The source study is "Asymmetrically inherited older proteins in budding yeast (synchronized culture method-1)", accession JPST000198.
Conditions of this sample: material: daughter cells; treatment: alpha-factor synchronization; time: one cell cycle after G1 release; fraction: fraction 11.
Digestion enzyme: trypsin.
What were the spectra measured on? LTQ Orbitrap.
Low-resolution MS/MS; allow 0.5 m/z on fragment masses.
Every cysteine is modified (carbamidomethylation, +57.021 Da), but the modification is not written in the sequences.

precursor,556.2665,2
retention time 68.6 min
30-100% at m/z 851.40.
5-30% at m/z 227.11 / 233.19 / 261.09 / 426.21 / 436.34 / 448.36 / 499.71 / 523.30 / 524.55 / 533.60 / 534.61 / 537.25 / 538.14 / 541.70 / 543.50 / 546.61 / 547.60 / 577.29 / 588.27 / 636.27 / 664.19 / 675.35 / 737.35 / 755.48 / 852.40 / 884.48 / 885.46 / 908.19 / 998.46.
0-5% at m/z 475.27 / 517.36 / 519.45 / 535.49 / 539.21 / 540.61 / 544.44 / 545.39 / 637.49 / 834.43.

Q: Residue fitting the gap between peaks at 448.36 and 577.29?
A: The peaks are 128.93 apart, matching glutamate (E) with residue mass 129.04.

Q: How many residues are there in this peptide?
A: Its length is 9 residues.

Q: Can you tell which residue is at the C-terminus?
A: K, lysine.

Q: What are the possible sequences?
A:
- IFNCEPFGK: near certain, 99%

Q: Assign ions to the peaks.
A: y(7) = 851.40; y(6) = 737.35; y(4) = 448.36; y(8)²⁺ = 499.71; a(2) = 233.19; b(2) = 261.09; y(8) = 998.46; a(5) = 636.27; y(7) isotope = 852.40; y(7)²⁺ = 426.21; y(5) = 577.29; b(5) = 664.19; y(7)-NH3 = 834.43; b(4)-H2O = 517.36

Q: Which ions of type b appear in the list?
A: b2 and b5.